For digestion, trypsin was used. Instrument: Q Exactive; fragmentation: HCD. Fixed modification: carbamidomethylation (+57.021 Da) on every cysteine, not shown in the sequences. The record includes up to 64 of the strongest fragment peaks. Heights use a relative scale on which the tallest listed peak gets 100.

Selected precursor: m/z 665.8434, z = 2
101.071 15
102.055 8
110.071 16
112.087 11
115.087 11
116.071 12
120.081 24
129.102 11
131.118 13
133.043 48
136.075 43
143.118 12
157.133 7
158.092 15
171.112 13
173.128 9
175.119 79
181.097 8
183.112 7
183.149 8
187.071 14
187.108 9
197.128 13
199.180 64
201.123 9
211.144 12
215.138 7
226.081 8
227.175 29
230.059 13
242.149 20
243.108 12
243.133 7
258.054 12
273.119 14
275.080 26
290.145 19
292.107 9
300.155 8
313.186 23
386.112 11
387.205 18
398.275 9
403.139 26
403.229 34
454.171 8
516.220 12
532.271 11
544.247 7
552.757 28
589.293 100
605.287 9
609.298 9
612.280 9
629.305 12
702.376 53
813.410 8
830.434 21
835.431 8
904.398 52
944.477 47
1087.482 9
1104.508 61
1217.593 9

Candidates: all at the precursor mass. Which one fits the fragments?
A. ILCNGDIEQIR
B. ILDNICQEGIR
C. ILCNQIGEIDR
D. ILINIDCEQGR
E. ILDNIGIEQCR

C
Totals of matched b and y ions: 9 for A, 6 for B, 15 for C, 6 for D and 6 for E.

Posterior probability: 0.99
Assigned peaks: 589.29 (y5+) | 175.12 (y1+) | 199.18 (a2+) | 1104.51 (y9+) | 702.38 (y6+) | 133.04 (C(cam) immonium) | 944.48 (y8+) | 403.23 (y3+) | 227.18 (b2+) | 552.76 (y9++) | 275.08 (internal CN) | 403.14 (internal CNQ) | 830.43 (y7+) | 242.15 (internal QI) | 290.15 (y2+) | 387.21 (b3+) | 158.09 (y1-NH3+) | 101.07 (Q immonium) | 273.12 (y2-NH3+) | 187.07 (internal GE) | 171.11 (internal IG) | 143.12 (internal IG-CO) | 629.31 (b5+) | 243.11 (internal NQ) | 516.22 (internal LCNQ) | 112.09 (R-NH3 immonium) | 532.27 (y4+) | 609.30 (y10++) | 612.28 (b5-NH3+) | 1087.48 (y9-NH3+) | 1217.59 (y10+) | 102.06 (E immonium) | 300.16 (internal IGE) | 813.41 (y7-NH3+) | 544.25 (y9-NH3++) | 243.13 (internal EI) | 215.14 (internal EI-CO)